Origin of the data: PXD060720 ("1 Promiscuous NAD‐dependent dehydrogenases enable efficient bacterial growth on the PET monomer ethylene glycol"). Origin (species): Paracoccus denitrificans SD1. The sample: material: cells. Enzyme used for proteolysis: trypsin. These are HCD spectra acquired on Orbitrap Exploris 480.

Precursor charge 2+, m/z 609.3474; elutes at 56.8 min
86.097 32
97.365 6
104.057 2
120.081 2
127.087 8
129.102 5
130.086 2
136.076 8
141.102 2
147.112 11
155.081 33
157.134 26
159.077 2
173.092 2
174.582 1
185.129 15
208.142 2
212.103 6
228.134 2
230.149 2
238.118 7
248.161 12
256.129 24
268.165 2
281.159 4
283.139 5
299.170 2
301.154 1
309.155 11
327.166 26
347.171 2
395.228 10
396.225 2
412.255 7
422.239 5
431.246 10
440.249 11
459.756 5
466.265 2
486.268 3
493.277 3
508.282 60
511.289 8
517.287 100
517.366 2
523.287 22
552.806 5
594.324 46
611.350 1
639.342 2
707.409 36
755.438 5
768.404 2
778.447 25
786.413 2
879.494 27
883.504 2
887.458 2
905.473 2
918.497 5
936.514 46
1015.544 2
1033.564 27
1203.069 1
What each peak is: [(147.11, "y1 +K"), (248.16, "y2 +T"), (395.23, "y3 +F"), (466.27, "y4 +A"), (523.29, "y5 +G"), (594.32, "y6 +A"), (707.41, "y7 +I"), (778.45, "y8 +A"), (879.49, "y9 +T"), (936.51, "y10 +G"), (1033.56, "y11 +P"), (517.29, "y11^2+"), (552.81, "y12^2+ +A"), (185.13, "b2 +LA"), (440.25, "b5 +PGT"), (511.29, "b6 +A"), (129.10, "y1-H2O"), (130.09, "y1-NH3"), (230.15, "y2-H2O"), (431.25, "y9-H2O^2+"), (918.50, "y10-H2O"), (459.76, "y10-H2O^2+"), (508.28, "y11-H2O^2+"), (422.24, "b5-H2O"), (493.28, "b6-H2O"), (157.13, "a2"), (412.26, "a5"), (127.09, "internal PG-CO"), (155.08, "internal PG"), (159.08, "internal GT"), (173.09, "internal TA"), (238.12, "internal PGT-H2O"), (256.13, "internal PGT"), (327.17, "internal APGT"), (347.17, "internal AGAF"), (86.10, "L/I immonium"), (120.08, "F immonium")]
Leading candidate: LAPGTAIAGAFTK
Match probability: 99%
PTMs: none
Formula: C56H92N14O16
Calculated mass: 1216.6816 Da
Error: -1.1 ppm
Protein: Arginine biosynthesis bifunctional protein ArgJ (argJ, A1B590)
Taxon: Paracoccus denitrificans
Neutral mass: 1216.680 Da
Order not shown by the fragments: none